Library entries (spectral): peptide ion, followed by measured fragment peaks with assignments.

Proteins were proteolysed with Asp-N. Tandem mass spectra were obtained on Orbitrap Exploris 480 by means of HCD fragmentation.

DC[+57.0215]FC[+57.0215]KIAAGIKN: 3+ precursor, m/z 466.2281
129.1024 <100.0>
133.0609 <49.7> = y1+
261.1558 <24.7> = y2+
276.0649 <20.3> = b2+
120.0809 <17.1> = imm(F)
289.1330 <14.5> = internal C[+57.0215]K
502.2978 <14.1> = y5+
573.3353 <14.0> = y6+
431.2611 <11.6> = y4+
308.1060 <10.9> = internal C[+57.0215]F
165.1021 <8.7>
159.0765 <8.0>
248.0699 <7.2> = a2+
332.1247 <6.9>
313.1866 <6.5> = internal IAAG
285.1920 <6.0>
423.1313 <5.5> = b3+
259.0386 <5.0>
242.1864 <4.8> = internal KI
244.1298 <4.6> = y2-NH3+
583.1671 <4.5> = b4+
824.3434 <4.3> = b6+
398.6772 <4.2>
133.0433 <4.2> = imm(C(cam))
521.2906 <4.2>
487.7779 <4.1> = y9++
440.1589 <3.9>
272.1063 <3.8>
814.5115 <3.7> = y8+
234.0541 <3.7>
200.1019 <3.6> = internal AAG
436.2007 <3.6> = internal FC[+57.0215]K
280.1116 <3.3> = internal C[+57.0215]F-CO
686.4217 <3.3> = y7+
143.1182 <3.3>
549.2867 <3.2> = internal FC[+57.0215]KI
271.1234 <3.2>
561.3109 <3.1> = y10++
143.0820 <2.6> = internal AA
226.1187 <2.5>
748.3816 <2.5>
556.3114 <2.4> = y6-NH3+
405.1237 <2.3> = b3-H2O+
620.3234 <2.2>
861.4697 <2.2>
402.2166 <2.1> = internal C[+57.0215]KI
711.2585 <2.1> = b5+
242.0123 <2.0>
441.2816 <1.9>
341.1639 <1.9>
155.1184 <1.9>
531.2734 <1.8>
974.5472 <1.8> = y9+
806.3329 <1.7> = b6-H2O+
185.1283 <1.7> = internal IA
147.1131 <1.7>
299.2075 <1.7> = internal GIK
468.1376 <1.7> = internal C[+57.0215]FC[+57.0215]
896.3830 <1.6>
492.1547 <1.6>
555.1699 <1.6> = a4+
251.6532 <1.6> = y5++
554.3666 <1.6>
191.1181 <1.5>
Reliability: 0.99